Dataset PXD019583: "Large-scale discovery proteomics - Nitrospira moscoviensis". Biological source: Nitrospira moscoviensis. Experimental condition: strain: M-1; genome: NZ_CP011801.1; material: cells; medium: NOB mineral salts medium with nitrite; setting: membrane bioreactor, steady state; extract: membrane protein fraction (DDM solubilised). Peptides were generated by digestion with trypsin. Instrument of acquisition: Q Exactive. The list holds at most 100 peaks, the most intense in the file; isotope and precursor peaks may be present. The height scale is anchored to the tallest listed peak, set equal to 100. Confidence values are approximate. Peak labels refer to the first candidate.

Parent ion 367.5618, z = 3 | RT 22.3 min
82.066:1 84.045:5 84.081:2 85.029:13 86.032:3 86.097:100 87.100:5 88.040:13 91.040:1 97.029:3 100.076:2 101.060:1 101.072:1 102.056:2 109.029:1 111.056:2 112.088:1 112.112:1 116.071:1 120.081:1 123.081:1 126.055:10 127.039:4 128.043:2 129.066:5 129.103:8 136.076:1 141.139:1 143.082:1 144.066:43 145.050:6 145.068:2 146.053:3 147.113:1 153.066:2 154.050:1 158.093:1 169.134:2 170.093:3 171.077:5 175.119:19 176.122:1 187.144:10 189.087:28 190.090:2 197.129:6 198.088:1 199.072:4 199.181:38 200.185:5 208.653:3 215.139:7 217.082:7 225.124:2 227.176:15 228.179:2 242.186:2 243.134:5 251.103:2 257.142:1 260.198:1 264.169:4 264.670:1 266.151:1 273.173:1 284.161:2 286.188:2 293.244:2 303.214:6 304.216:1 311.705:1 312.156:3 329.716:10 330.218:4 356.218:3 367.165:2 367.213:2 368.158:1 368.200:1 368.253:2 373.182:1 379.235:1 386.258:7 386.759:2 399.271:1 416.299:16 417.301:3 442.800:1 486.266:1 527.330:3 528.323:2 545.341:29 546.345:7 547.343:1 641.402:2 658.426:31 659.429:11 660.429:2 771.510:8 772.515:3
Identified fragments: 84.045 is Imm-E-H2O | 84.081 is Imm-K-NH3 | 86.097 is Imm-L/I | 87.100 is Imm-L/I isotope | 102.056 is Imm-E | 112.088 is Imm-R-NH3 | 158.093 is y(1)-NH3 | 175.119 is y(1) | 176.122 is y(1) isotope | 312.156 is b(3)-H2O | 329.716 is y(5)++ | 330.218 is y(5)++ isotope | 386.258 is y(6)++ | 386.759 is y(6)++ isotope | 641.402 is y(5)-NH3 | 658.426 is y(5) | 659.429 is y(5) isotope | 660.429 is y(5) 2nd isotope | 771.510 is y(6) | 772.515 is y(6) isotope
Match: LSELEKLIR (medium) / LSELELKIR (very low)